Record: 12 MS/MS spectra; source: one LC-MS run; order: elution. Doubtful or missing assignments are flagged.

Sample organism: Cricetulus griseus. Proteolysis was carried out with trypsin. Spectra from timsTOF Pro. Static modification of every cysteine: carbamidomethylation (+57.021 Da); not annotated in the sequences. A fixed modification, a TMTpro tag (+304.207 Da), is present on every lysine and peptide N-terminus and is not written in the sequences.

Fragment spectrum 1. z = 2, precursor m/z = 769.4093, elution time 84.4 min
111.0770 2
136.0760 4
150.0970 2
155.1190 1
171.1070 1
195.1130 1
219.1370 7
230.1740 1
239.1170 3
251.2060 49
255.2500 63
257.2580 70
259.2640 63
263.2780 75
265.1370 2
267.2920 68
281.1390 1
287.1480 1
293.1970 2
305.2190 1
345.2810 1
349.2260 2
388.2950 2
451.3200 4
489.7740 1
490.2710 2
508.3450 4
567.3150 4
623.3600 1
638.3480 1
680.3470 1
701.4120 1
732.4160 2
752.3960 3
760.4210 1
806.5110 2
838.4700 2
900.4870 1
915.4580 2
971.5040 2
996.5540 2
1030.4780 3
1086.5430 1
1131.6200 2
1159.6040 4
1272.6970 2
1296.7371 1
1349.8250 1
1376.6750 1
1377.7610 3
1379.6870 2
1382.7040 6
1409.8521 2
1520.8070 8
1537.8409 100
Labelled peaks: 451.3200 [y1], 508.3450 [y2], 623.3600 [y3], 900.4870 [y5], 971.5040 [y6], 1086.5430 [y7], 567.3150 [b2], 638.3480 [b3], 752.3960 [b4], 915.4580 [b5], 1030.4780 [b6], 136.0760 [imm Y]
Best hit: FDANYDGK (probable, 85%)
Monoisotopic mass: 1536.8070 Da | Mass error: -1.9 ppm | Precursor neutral mass: 1536.804 Da | Residues whose order the peaks leave open: none

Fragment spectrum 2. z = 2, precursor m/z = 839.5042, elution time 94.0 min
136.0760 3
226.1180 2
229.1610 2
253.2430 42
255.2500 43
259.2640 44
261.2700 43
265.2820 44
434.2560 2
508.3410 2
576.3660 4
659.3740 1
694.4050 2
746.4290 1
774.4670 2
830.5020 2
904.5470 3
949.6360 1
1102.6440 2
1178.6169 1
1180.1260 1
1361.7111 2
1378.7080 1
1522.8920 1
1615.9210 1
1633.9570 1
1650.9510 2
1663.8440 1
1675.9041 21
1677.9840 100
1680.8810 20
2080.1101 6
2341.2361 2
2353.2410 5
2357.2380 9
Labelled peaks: 508.3410 [y2], 694.4050 [y4], 904.5470 [y6], 1102.6440 [y8], 576.3660 [b3], 774.4670 [b5], 830.5020 [p-H2O^2+]
Best hit: GITPTPLGEGK (possible, 60%)
Precursor neutral mass: 1676.994 Da

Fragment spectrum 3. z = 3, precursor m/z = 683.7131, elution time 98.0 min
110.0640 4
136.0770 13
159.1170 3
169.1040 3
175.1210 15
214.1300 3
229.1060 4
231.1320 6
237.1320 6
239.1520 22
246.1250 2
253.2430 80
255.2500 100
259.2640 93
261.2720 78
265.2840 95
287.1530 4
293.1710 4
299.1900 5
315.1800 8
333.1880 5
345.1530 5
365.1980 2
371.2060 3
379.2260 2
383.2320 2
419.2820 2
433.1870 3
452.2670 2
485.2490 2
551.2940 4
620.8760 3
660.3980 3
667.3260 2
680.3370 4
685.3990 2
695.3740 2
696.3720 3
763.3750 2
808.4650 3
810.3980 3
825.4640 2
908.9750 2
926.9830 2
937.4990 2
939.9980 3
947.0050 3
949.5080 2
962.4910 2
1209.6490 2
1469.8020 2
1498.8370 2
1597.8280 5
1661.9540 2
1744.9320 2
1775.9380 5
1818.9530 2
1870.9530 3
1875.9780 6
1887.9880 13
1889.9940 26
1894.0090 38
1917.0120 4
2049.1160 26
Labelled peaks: 175.1210 [y1], 551.2940 [y4], 680.3370 [y5], 1597.8280 [y10], 695.3740 [b3], 808.4650 [b4], 620.8760 [b5^2+], 685.3990 [b6^2+], 1498.8370 [b7], 1775.9380 [b9], 371.2060 [y3-NH3], 2049.1160 [p], 136.0770 [imm Y]
Best hit: FENIKEEYNVR (probable, 90%)
Monoisotopic mass: 2048.1188 Da | Mass error: -0.6 ppm | Precursor neutral mass: 2048.117 Da | Residues whose order the peaks leave open: E2-N3, Y8-N9

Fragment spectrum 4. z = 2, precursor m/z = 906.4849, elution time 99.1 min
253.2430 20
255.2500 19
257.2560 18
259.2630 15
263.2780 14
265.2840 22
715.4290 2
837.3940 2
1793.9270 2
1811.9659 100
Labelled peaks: 715.4290 [y3], 837.3940 [b5], 1811.9659 [p]
Best hit: SDSDQLFYTK (possible, 60%)
Precursor neutral mass: 1810.955 Da

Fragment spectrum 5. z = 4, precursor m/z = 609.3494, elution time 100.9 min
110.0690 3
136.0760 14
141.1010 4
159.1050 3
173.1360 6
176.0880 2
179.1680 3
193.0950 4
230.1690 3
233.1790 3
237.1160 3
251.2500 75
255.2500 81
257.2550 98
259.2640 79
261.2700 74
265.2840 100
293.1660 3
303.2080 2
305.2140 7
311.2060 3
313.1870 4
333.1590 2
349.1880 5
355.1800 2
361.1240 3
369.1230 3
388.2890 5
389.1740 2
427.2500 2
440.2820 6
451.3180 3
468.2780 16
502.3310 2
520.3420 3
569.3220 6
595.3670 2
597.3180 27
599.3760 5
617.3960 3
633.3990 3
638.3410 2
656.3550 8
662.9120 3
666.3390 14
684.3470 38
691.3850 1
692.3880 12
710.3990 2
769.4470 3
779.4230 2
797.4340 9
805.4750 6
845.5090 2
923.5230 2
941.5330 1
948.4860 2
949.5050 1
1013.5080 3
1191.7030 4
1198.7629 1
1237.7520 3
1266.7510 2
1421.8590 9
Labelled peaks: 451.3180 [y1], 595.3670 [y3], 692.3880 [y4], 805.4750 [y5], 1237.7520 [y6], 662.9120 [y7^2+], 1421.8590 [y8], 468.2780 [b1], 597.3180 [b2], 684.3470 [b3], 797.4340 [b4], 1013.5080 [b6], 666.3390 [b3-H2O], 779.4230 [b4-H2O], 440.2820 [a1], 569.3220 [a2], 656.3550 [a3], 617.3960 [int PSK], 136.0760 [imm Y], 305.2140 [tag ion]
Best hit: YESLTDPSKLD[Dehydrated]SGK (likely, 70%) or YESLTDPS[Dehydrated]KLDSGK (unlikely, 10%) or YESLTDPSKLDS[Dehydrated]GK (unlikely, 10%)
The peaks do not settle the modification site.
Precursor neutral mass: 2433.368 Da

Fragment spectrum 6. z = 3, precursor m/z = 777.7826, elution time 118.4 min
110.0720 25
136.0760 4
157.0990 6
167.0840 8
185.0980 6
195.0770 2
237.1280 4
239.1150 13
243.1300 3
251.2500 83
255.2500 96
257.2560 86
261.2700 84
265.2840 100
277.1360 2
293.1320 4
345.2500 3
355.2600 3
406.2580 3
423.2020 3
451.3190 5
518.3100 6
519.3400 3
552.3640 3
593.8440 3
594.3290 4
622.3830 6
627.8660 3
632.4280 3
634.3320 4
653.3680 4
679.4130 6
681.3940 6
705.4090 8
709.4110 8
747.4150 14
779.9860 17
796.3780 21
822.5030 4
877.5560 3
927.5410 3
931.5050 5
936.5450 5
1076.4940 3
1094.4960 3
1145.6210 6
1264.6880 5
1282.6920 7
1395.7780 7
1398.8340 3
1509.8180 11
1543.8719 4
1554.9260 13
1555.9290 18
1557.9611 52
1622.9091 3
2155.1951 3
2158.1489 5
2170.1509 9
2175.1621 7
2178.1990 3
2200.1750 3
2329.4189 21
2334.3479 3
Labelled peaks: 451.3190 [y1], 622.3830 [y3], 709.4110 [y4], 822.5030 [y5], 936.5450 [y6], 593.8440 [y8^2+], 634.3320 [b3], 747.4150 [b4], 931.5050 [b6], 1145.6210 [b8], 1282.6920 [b9], 1395.7780 [b10], 1509.8180 [b11], 1622.9091 [b12], 1264.6880 [b9-H2O], 110.0720 [imm H]
Best hit: AEELPSLTHLNLSGNK (probable, 90%)
Monoisotopic mass: 2330.3091 Da | Mass error: +7.2 ppm | Protein match: Acidic leucine-rich nuclear phosphoprotein 32 family member (Anp32b, A0A8C2LFU1) | Species: Cricetulus griseus | Precursor neutral mass: 2330.326 Da | Residues whose order the peaks leave open: A1-E3, P5-S6, L7-T8, G14-N15

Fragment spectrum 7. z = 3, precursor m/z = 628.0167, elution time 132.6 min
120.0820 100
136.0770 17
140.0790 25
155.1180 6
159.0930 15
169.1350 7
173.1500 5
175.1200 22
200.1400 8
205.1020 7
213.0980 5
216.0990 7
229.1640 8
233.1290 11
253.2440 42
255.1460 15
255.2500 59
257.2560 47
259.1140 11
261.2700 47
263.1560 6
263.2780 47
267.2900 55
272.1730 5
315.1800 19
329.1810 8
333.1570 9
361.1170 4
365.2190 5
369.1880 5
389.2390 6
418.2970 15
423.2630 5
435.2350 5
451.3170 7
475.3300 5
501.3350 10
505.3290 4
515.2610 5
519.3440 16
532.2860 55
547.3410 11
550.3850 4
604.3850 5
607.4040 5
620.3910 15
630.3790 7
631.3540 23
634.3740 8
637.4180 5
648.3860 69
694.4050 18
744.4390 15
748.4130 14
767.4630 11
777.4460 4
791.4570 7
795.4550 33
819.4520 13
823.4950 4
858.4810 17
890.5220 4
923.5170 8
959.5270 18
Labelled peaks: 175.1200 [y1], 272.1730 [y2], 435.2350 [y3], 532.2860 [y4], 631.3540 [y5], 744.4390 [y6], 858.4810 [y7], 959.5270 [y8], 418.2970 [b1], 519.3440 [b2], 648.3860 [b3], 795.4550 [b4], 923.5170 [b5], 255.1460 [y2-NH3], 515.2610 [y4-NH3], 501.3350 [b2-H2O], 630.3790 [b3-H2O], 777.4460 [b4-H2O], 620.3910 [a3], 767.4630 [a4], 216.0990 [int TN], 329.1810 [int TNL], 120.0820 [imm F], 136.0770 [imm Y]
Best hit: LTEFQTNLVPYPR (confident, 99%)
Monoisotopic mass: 1881.0321 Da | Mass error: -2.0 ppm | Precursor neutral mass: 1881.028 Da | Residues whose order the peaks leave open: none

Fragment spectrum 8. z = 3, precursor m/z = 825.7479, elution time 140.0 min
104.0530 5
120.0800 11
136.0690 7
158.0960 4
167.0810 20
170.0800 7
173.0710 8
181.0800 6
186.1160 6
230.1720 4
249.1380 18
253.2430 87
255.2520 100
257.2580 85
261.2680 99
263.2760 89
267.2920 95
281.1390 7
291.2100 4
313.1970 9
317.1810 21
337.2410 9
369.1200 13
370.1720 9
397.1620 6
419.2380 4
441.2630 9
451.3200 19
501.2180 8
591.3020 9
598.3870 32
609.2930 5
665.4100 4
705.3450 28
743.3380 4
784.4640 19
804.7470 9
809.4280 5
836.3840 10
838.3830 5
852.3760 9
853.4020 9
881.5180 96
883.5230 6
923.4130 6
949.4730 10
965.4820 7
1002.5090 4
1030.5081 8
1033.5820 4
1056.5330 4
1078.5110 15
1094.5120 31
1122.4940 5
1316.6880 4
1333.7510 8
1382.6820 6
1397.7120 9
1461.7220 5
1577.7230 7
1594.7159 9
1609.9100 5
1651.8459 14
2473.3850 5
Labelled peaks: 451.3200 [y1], 598.3870 [y2], 784.4640 [y3], 881.5180 [y4], 441.2630 [y4^2+], 1397.7120 [y9], 591.3020 [b3], 705.3450 [b4], 836.3840 [b5], 949.4730 [b6], 1078.5110 [b7], 1594.7159 [b12], 370.1720 [int PSAN], 104.0530 [imm M], 120.0800 [imm F]
Best hit: NGDNMLEPSANM[Oxidation]PWFK (probable, 85%) or NGDNMLEP[Oxidation]SANMPWFK (unlikely, 10%)
The peaks do not settle the modification site.
Monoisotopic mass: 2474.2219 Da | Mass error: -0.0 ppm | Precursor neutral mass: 2474.222 Da | Residues whose order the peaks leave open: N1-D3, P8-M12

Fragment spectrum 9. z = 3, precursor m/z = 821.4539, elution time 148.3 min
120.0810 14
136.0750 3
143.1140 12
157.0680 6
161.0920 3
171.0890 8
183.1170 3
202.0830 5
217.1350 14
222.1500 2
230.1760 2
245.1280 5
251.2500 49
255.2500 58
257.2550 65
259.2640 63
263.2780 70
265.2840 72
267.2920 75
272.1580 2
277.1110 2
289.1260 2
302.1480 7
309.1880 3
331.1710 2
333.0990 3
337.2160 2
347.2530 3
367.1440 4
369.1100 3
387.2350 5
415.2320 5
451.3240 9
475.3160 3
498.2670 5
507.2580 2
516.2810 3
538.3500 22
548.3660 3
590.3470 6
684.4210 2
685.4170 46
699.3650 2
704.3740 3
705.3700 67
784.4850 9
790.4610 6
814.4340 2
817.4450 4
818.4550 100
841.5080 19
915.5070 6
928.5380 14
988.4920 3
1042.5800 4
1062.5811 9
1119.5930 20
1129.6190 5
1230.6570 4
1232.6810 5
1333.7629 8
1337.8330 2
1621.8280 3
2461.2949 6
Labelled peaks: 538.3500 [y2], 685.4170 [y3], 784.4850 [y4], 841.5080 [y5], 928.5380 [y6], 1042.5800 [y7], 1129.6190 [y8], 1230.6570 [y9], 475.3160 [b2], 590.3470 [b3], 705.3700 [b4], 818.4550 [b5], 915.5070 [b6], 1062.5811 [b7], 1119.5930 [b8], 1232.6810 [b9], 1621.8280 [b13], 814.4340 [y13-NH3^2+], 790.4610 [a5], 272.1580 [int GIT], 302.1480 [int PFG], 415.2320 [int IPFG], 516.2810 [int PFGIT], 120.0810 [imm F]
Best hit: AVDDIPFGITSNSGVFSK (confident, 99%)
Monoisotopic mass: 2461.3350 Da | Mass error: +2.0 ppm | Precursor neutral mass: 2461.340 Da | Residues whose order the peaks leave open: A1-V2, S17-K18

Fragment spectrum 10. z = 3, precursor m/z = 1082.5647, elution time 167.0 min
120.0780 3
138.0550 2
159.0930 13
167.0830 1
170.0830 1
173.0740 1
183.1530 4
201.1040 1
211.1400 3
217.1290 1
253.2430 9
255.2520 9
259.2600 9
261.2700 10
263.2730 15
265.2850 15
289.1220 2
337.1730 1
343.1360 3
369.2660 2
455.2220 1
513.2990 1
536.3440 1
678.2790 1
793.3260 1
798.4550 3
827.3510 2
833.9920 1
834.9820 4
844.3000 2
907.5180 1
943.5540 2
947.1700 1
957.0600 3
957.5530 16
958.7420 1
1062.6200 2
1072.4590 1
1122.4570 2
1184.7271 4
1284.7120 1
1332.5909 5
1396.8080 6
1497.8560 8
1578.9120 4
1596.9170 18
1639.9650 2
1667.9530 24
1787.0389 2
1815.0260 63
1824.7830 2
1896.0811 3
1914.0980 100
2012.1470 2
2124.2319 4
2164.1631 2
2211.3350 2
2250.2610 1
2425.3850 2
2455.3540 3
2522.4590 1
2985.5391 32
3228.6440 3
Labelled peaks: 678.2790 [y6], 1122.4570 [y10], 1332.5909 [y12], 369.2660 [b1^2+], 1184.7271 [b5], 1396.8080 [b7], 1497.8560 [b8], 1596.9170 [b9], 1667.9530 [b10], 1815.0260 [b11], 1914.0980 [b12], 957.5530 [b12^2+], 2124.2319 [b14], 1062.6200 [b14^2+], 1284.7120 [b18^2+], 2985.5391 [b22], 1578.9120 [b9-H2O], 1896.0811 [b12-H2O], 2250.2610 [b16-H2O], 1639.9650 [a10], 1787.0389 [a11], 159.0930 [imm W]
Best hit: KIGYNPDTVAFVPISGWNGDNMLE (probable, 90%)
Monoisotopic mass: 3244.6724 Da | Mass error: -0.0 ppm | Precursor neutral mass: 3244.672 Da | Residues whose order the peaks leave open: I2-N5, P6-D7, P13-I14, S15-N18, G19-M22, L23-E24

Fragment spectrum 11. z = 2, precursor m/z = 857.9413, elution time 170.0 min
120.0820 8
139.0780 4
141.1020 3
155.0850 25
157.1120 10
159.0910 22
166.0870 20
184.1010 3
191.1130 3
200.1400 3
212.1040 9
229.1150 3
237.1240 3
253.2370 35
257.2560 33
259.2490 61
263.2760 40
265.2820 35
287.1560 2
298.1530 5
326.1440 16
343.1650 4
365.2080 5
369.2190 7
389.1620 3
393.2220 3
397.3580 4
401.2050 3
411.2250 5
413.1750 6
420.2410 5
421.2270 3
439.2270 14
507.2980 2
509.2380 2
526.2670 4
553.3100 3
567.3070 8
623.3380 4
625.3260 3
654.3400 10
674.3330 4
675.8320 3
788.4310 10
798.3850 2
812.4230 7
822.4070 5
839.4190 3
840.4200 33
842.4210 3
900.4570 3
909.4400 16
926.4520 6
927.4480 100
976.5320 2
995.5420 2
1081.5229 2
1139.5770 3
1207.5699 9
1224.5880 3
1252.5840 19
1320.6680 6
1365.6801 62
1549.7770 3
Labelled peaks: 166.0870 [y1], 237.1240 [y2], 788.4310 [y8], 420.2410 [b1], 567.3070 [b2], 654.3400 [b3], 840.4200 [b4], 927.4480 [b5], 1081.5229 [b7], 1252.5840 [b9], 1365.6801 [b10], 1549.7770 [b12], 822.4070 [b4-H2O], 909.4400 [b5-H2O], 812.4230 [a4], 1224.5880 [a9], 212.1040 [int PGG], 326.1440 [int PGGN], 439.2270 [int PGGNI], 120.0820 [imm F], 159.0910 [imm W]
Best hit: DFSWSPGGNIIAF (confident, 99%)
Monoisotopic mass: 1713.8687 Da | Mass error: -0.4 ppm | Protein match: Eukaryotic translation initiation factor 3 subunit B (Eif3b, A0A3L7HQ14) | Species: Cricetulus griseus | Precursor neutral mass: 1713.868 Da | Residues whose order the peaks leave open: P6-G7, G8-N9

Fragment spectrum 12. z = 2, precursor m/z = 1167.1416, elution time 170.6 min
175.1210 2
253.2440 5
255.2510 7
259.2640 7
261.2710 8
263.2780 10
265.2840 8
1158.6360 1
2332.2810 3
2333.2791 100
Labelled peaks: 175.1210 [y1], 1158.6360 [p-NH3^2+], 2333.2791 [p]
Best hit: AVWAEAGFLPETELLNLR (possible, 60%)
Precursor neutral mass: 2332.269 Da